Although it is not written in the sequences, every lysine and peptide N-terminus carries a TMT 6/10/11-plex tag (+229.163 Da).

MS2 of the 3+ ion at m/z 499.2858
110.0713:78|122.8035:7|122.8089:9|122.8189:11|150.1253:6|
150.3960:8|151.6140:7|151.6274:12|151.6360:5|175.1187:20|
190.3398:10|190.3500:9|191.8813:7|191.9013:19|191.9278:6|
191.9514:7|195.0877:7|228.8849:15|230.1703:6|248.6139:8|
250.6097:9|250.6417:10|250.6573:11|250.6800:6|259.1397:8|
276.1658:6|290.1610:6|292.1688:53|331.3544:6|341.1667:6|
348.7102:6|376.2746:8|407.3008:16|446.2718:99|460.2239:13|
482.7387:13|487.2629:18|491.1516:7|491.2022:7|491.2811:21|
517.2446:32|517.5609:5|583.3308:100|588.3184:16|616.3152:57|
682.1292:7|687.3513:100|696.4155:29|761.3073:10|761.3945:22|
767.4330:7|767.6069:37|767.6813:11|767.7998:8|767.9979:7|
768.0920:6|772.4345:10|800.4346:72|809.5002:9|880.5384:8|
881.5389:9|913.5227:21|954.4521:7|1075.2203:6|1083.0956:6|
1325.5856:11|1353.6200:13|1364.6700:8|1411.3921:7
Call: DDGVALIHGITR (confidence 0.99)
Modified residues: only the fixed ones | Elemental formula: C62[13C]4H111N18[15N]O20 | Theoretical neutral mass: 1494.8357 Da | Precursor neutral mass: 1494.836 Da | Residues whose order the peaks leave open: D1-D2, G9-I10
Assignments: [(687.35, "b5"), (583.33, "y5"), (446.27, "y4"), (110.07, "imm H"), (800.43, "b6"), (616.32, "b4"), (292.17, "y5++"), (517.24, "b3"), (696.42, "y6"), (913.52, "b7"), (175.12, "y1"), (588.32, "a4"), (460.22, "b2"), (772.43, "a6"), (881.54, "y8 13C"), (809.50, "y7"), (880.54, "y8"), (259.14, "y2-NH3"), (195.09, "int HG"), (230.17, "intact tag"), (348.71, "y6++"), (276.17, "y2")]

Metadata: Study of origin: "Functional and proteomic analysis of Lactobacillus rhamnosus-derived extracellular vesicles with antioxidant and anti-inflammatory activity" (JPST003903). Source species: Lacticaseibacillus rhamnosus. The study compares the proteomes of naturally secreted extracellular vesicles (EVs) and artificially generated cell-derived vesicles (CDVs) from a water kefir isolate of Lactobacillus rhamnosus. The vesicle types were also compared in antioxidant and anti-inflammatory cell assays. Six samples were TMT 6-plex labelled and pooled into one LC-MS/MS run. Experimental condition: strain: BS-Pro-8 (KCTC 15876BP); material: bacterial vesicles (extracellular vesicles and cell-derived vesicles, pooled); method: TMT 6-plex, nano-LC C18, Orbitrap Exploris 480; tmt channels: extracellular vesicles and cell-derived vesicles. Protein digestion was performed with trypsin. Peptides were fragmented with HCD.